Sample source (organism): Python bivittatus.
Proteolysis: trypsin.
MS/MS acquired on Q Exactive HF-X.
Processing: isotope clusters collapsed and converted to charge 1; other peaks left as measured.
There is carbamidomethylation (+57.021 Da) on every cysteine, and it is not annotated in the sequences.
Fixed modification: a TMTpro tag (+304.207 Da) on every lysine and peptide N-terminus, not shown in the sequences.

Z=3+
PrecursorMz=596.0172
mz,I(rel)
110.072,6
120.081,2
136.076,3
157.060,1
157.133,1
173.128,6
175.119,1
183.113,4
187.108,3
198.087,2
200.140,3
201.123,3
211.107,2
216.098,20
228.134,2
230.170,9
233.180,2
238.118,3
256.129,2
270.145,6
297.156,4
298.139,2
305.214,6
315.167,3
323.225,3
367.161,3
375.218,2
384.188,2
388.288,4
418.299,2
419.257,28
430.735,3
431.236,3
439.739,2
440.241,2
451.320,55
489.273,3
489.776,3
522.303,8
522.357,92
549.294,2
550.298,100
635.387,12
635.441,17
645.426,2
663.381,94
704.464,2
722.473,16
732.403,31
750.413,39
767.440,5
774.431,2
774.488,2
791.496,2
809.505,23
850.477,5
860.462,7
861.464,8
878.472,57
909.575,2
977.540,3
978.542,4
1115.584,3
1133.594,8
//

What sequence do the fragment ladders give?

In neutral form, the 3+ precursor at m/z 596.0172 has a mass of 1785.030 Da.

y ions: C-terminus first, starting mass water plus a proton (19.018):
y1 451.320: +432.302 = K(+304.21)
y2 522.357: +71.037 = A
y3 635.441: +113.084 = L/I
y4 722.473: +87.032 = S
y5 809.505: +87.032 = S
MH+ exceeds the last y ion by 976.53, corresponding to unidentified residues

The b ions, taken from the N-terminus, build up from a proton (1.007):
b1 419.257: +418.250 = N with the terminal +304.21
b2 550.298: +131.041 = M
b3 663.381: +113.083 = L/I
b4 750.413: +87.032 = S
b5 878.472: +128.059 = Q
b6 977.540: +99.068 = V

Peptide matched to the spectrum: NMISQVSSLAK, computed mass 1785.032 Da. Note that the steps do not separate L from I.

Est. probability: 0.99
Explained peaks: 173.128 -> internal-IS-CO, 183.113 -> internal-IS-H2O, 187.108 -> internal-VS, 198.087 -> internal-SQ-H2O, 200.140 -> internal-QV-CO, 201.123 -> internal-IS, 216.098 -> internal-SQ, 228.134 -> internal-QV, 297.156 -> internal-SQV-H2O, 305.214 -> intact tag, 315.167 -> internal-SQV, 419.257 -> b1, 451.320 -> y1, 522.303 -> a2, 522.357 -> y2, 550.298 -> b2, 635.387 -> a3, 635.441 -> y3, 663.381 -> b3, 704.464 -> y4-H2O, 722.473 -> y4, 732.403 -> b4-H2O, 750.413 -> b4, 791.496 -> y5-H2O, 809.505 -> y5, 850.477 -> a5, 860.462 -> b5-H2O, 878.472 -> b5, 977.540 -> b6, 1133.594 -> b8-H2O